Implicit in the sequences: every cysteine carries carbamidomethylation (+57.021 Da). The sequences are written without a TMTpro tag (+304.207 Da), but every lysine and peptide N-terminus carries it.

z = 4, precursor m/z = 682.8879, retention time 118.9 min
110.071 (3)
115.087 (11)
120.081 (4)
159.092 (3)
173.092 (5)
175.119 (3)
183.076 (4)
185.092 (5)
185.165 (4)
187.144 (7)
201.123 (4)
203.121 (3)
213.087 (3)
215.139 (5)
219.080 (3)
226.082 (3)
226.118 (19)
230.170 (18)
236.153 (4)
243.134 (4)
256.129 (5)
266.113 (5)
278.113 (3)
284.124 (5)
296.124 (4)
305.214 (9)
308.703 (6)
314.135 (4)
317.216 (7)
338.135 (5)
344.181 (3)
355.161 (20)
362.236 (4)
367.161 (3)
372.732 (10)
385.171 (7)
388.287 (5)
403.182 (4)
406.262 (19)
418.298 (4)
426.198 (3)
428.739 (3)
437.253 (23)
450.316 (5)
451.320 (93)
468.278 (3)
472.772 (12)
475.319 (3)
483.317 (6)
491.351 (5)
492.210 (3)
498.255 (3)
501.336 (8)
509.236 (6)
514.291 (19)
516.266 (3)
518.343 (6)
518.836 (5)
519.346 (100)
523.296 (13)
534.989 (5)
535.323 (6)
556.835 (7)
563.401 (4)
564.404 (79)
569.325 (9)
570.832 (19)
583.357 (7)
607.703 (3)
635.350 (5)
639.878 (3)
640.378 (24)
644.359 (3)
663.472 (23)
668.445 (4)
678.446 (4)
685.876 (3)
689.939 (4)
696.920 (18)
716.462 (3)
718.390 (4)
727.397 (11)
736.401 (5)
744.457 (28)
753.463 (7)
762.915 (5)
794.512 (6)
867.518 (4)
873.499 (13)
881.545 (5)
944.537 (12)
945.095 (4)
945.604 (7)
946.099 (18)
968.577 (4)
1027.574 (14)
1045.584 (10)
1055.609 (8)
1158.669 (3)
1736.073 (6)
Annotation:
y1+ +K 451.320
y2+ +I 564.404
y3+ +V 663.472
y4+ +M 794.512
y5+ +S 881.545
y6+ +S 968.577
y7+ +S 1055.609
b1+ +T 406.262
b2+ +L 519.346
b4+ +PQ 744.457
b5+ +E 873.499
b6+ +A 944.537
b7+ +T 1045.584
b8+ +I 1158.669
b2-H2O+ 501.336
b7-H2O+ 1027.574
a2+ 491.351
a4+ 716.462
int AT 173.092
int TI-CO 187.144
int IS 201.123
int TI 215.139
int SM 219.080
int PQ 226.118
int IE 243.134
int TIE 344.181
int PQE 355.161
int ETTA 403.182
int PQEA 426.198
intact tag 305.214
Proposed sequence: TLPQEATIETTAISSSMVIK
Confidence in the match: 99%
Molecular formula: C107[13C]14H208N24[15N]4O39S
Calculated mass: 2727.5225 Da
Precursor mass error: -0.0 ppm
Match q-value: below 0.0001
Residues the ladder does not order: P3-Q4, E9-I13

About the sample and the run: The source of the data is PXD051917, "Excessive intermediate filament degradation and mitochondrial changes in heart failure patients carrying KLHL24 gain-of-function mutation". Organism: Homo sapiens. Enzyme used for proteolysis: trypsin. Instrument = Orbitrap Exploris 480; fragmentation = HCD.